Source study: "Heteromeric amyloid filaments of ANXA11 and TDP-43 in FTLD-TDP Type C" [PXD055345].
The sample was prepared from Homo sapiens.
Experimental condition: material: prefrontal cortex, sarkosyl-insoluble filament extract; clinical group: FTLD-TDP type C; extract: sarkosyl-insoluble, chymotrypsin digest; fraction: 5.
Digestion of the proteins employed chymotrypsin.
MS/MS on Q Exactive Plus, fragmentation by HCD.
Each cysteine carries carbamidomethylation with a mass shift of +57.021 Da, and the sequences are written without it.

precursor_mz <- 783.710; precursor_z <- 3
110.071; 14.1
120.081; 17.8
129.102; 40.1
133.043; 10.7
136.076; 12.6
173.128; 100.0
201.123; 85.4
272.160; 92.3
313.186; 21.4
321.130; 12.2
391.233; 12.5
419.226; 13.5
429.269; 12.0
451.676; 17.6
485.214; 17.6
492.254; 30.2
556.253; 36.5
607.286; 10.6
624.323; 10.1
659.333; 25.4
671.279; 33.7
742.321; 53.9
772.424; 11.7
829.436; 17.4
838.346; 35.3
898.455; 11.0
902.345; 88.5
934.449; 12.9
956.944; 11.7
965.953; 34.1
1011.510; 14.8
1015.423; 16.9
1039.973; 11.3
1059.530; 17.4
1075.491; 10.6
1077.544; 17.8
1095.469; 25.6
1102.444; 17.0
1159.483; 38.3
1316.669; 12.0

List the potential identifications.
1. SIAFPSKTSASIGSLCADARM[Oxidation]Y: confident, 99%

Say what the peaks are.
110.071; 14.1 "unassigned"
120.081; 17.8 "imm(F)"
129.102; 40.1 "unassigned"
133.043; 10.7 "imm(C(cam))"
136.076; 12.6 "imm(Y)"
173.128; 100.0 "a2"
201.123; 85.4 "b2"
272.160; 92.3 "b3"
313.186; 21.4 "int(PSK)"
321.130; 12.2 "unassigned"
391.233; 12.5 "a4"
419.226; 13.5 "b4"
429.269; 12.0 "unassigned"
451.676; 17.6 "y7 2+"
485.214; 17.6 "y3"
492.254; 30.2 "y4-CH4SO"
556.253; 36.5 "y4"
607.286; 10.6 "unassigned"
624.323; 10.1 "unassigned"
659.333; 25.4 "b14-NH3 2+"
671.279; 33.7 "y5"
742.321; 53.9 "y6"
772.424; 11.7 "unassigned"
829.436; 17.4 "unassigned"
838.346; 35.3 "y7-CH4SO"
898.455; 11.0 "unassigned"
902.345; 88.5 "y7"
934.449; 12.9 "unassigned"
956.944; 11.7 "y18-H2O 2+"
965.953; 34.1 "y18 2+"
1011.510; 14.8 "unassigned"
1015.423; 16.9 "y8"
1039.973; 11.3 "unassigned"
1059.530; 17.4 "unassigned"
1075.491; 10.6 "unassigned"
1077.544; 17.8 "b11"
1095.469; 25.6 "unassigned"
1102.444; 17.0 "unassigned"
1159.483; 38.3 "y10"
1316.669; 12.0 "b14-H2O"

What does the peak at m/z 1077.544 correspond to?
Peak at m/z 1077.544, assigned b11: the first 11 residues (SIAFPSKTSAS), charge 1+.

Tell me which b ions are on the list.
b2, b3, b4 and b11.

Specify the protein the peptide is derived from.
Myelin proteolipid protein (PLP1, P60201), residues 186 to 207.